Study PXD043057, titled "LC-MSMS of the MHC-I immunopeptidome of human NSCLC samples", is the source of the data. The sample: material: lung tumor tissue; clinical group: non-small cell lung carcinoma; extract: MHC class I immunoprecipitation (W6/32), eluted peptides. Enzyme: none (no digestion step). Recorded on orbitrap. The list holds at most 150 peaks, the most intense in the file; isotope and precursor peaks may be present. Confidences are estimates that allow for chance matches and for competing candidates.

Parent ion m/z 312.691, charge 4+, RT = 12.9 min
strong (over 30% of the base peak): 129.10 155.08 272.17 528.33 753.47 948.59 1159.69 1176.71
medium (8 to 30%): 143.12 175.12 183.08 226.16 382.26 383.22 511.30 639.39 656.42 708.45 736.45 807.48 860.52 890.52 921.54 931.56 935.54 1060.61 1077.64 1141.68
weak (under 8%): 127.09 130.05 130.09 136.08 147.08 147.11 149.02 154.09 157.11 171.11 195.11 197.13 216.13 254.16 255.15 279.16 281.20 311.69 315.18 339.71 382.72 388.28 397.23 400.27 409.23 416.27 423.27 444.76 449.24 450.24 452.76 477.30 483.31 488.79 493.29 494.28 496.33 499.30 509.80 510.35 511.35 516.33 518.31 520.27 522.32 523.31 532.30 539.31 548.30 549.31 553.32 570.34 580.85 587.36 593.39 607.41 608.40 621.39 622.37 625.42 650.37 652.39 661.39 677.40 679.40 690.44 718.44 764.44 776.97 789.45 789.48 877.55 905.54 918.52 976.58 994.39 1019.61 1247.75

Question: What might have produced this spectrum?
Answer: AVRKDRLHPR, very strong

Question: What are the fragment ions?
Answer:
143.12 → a2
157.11 → y1-18
171.11 → b2
175.12 → y1
254.16 → y2-18
255.15 → y2-17
272.17 → y2
339.71 → y5^2
397.23 → y6^2
409.23 → y3
452.76 → y7-17^2
488.79 → b8^2
499.30 → int(VRKD)
522.32 → y4
570.34 → b5
661.39 → y5-17
921.54 → y7
948.59 → a8
976.58 → b8
1060.61 → y8-17
1077.64 → y8
1159.69 → y9-17
1176.71 → y9
1247.75 → precursor

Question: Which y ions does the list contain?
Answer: y1, y2, y3, y4, y5, y6, y7, y8 and y9.

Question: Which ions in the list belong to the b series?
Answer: b2, b5 and b8.

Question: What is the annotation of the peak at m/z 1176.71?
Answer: m/z 1176.71 corresponds to y9, i.e. the last 9 residues (VRKDRLHPR), charge 1+.

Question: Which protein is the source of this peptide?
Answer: A disintegrin and metalloproteinase with thrombospondin motifs 9 (ADAMTS9, Q9P2N4), residues 28 to 37.